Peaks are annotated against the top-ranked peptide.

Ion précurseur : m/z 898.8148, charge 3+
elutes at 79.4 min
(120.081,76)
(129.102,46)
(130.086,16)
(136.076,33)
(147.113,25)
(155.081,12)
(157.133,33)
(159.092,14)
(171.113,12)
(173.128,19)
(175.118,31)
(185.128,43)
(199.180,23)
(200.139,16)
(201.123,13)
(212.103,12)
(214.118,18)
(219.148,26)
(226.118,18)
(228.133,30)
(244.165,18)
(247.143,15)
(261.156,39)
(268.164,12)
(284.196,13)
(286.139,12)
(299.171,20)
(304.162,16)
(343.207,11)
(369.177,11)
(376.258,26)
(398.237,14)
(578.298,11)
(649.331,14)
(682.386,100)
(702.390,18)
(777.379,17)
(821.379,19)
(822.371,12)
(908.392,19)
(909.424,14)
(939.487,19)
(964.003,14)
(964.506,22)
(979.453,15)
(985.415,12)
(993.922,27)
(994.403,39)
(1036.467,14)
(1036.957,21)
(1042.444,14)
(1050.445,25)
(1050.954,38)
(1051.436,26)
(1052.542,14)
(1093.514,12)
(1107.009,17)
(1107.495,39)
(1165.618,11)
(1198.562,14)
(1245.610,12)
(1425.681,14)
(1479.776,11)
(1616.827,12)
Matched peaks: y1 175.118; y3 343.207; y6 682.386; y9 939.487; y13 1479.776; y17^2+ 964.003; b2 185.128; b3 284.196; b4 398.237; a2 157.133; int NLA 299.171; imm(W) 159.092; y17^2+ 13C 964.506
Suggested sequence: ALVNLAADPNVHWQLLAADPELPAR
Confidence in the match: 0.90
Modified residues: none | Molecular formula: C122H192N34O35 | Theoretical neutral mass: 2693.4289 Da | Mass error: -2.4 ppm | Intensity explained: 25% | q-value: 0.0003 | From protein: Protein HGH1 homolog (Hgh1, Q8C3I8)

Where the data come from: Sampled organism(s): Mus musculus. Recorded for this sample: material: male germ cells; fraction: fraction 4. Protein cleavage by trypsin. Spectra were acquired by HCD fragmentation; the instrument was Q Exactive HF.